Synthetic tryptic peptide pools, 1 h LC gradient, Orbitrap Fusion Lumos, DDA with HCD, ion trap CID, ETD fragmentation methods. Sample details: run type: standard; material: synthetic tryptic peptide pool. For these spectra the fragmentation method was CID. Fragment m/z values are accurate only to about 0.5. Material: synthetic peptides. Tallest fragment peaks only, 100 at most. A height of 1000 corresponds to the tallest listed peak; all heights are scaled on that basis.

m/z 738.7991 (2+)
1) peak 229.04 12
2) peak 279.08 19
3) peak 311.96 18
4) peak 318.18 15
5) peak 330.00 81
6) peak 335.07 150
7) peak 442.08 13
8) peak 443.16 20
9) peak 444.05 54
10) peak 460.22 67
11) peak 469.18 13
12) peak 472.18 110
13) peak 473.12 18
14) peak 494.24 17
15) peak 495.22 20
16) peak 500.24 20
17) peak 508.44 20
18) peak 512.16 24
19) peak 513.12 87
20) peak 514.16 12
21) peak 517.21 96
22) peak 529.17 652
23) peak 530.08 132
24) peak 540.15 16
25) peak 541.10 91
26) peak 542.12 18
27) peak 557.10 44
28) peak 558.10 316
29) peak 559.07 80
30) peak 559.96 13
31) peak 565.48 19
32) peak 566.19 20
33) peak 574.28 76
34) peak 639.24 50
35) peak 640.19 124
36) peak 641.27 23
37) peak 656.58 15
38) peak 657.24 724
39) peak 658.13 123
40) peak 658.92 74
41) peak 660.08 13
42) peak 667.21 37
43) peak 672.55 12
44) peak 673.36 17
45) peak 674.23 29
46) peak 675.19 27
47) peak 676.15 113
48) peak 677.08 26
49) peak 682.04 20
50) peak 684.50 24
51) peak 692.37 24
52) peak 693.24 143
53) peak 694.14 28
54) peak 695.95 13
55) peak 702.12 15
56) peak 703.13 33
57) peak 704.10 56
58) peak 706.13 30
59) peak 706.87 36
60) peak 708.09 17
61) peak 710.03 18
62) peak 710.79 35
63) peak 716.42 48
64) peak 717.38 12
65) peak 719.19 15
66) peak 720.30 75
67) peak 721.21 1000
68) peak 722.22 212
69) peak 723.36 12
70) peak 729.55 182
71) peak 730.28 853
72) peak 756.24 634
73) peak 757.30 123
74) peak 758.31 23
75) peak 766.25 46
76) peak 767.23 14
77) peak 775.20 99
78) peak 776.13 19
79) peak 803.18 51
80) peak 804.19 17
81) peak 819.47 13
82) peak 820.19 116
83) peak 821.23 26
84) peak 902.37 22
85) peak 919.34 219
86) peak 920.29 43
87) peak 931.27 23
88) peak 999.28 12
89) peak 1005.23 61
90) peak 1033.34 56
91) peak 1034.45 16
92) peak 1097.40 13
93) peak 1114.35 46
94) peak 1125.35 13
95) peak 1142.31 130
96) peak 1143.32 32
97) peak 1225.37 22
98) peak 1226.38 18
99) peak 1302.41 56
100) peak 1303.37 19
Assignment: C(pyrocam)WNNYVQGHC(cam)R, strong, 90%
Modifications: cyclised carbamidomethylation on C1 and carbamidomethylation on C10
Neutral mass: 1475.584 Da
Stretches of unproven order: none
Fragment annotation: 330.00 [b2] | 335.07 [y2] | 444.05 [b3] | 460.22 [y7++] | 472.18 [y3] | 473.12 [y3 isotope] | 512.16 [y4-NH3] | 517.21 [y8++] | 529.17 [y4] | 541.10 [b4-NH3] | 542.12 [b4-NH3 isotope] | 558.10 [b4] | 559.07 [b4 isotope] | 574.28 [y9++] | 639.24 [y5-H2O] | 640.19 [y5-NH3] | 641.27 [y5-NH3 isotope] | 657.24 [y5] | 658.13 [y5 isotope] | 667.21 [y10++] | 693.24 [a5] | 703.13 [b5-H2O] | 704.10 [b5-NH3] | 721.21 [b5] | 722.22 [b5 isotope] | 729.55 [parent-H2O++] | 756.24 [y6] | 757.30 [y6 isotope] | 803.18 [b6-NH3] | 804.19 [b6-NH3 isotope] | 820.19 [b6] | 821.23 [b6 isotope] | 902.37 [y7-NH3] | 919.34 [y7] | 931.27 [b7-NH3] | 1005.23 [b8] | 1033.34 [y8] | 1034.45 [y8 isotope] | 1114.35 [a9] | 1142.31 [b9] | 1143.32 [b9 isotope] | 1302.41 [b10] | 1303.37 [b10 isotope]